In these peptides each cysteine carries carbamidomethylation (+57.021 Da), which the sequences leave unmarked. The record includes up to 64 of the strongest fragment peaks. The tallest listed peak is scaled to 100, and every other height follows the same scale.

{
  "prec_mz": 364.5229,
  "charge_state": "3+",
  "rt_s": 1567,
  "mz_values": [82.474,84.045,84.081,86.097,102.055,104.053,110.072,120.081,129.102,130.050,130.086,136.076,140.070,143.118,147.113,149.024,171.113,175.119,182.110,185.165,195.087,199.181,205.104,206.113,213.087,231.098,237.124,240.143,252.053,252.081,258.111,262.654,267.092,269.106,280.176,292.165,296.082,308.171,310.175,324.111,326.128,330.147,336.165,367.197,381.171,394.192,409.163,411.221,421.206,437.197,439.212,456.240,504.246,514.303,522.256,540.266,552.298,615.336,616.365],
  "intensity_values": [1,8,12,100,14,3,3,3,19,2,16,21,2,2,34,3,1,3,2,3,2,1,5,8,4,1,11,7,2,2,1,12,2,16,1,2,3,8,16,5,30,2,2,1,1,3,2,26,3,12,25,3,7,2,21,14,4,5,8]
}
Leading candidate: MHGLIETYK
Chance of being right: 0.99
Formula: C49H78N12O14S | Error: -1.1 ppm | Intensity explained: 78% | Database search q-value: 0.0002 | Observed mass: 1090.547 Da
Fragment ions:
84.045: imm(E-18)
84.081: imm(K-17)
86.097: imm(L/I)
102.055: imm(E)
104.053: imm(M)
110.072: imm(H)
129.102: y1-18
130.086: y1-17
136.076: imm(Y)
143.118: int GL-28
147.113: y1
171.113: int GL
195.087: int HG
206.113: y3^2+
213.087: int ET-18
231.098: int ET
269.106: b2
292.165: y2-18
308.171: int HGL
310.175: y2
326.128: b3
394.192: y3-17
411.221: y3
421.206: b4-18
439.212: b4
522.256: y4-18
540.266: y4
552.298: b5

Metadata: enzyme=trypsin. Mass spectrometer used: Q Exactive HF.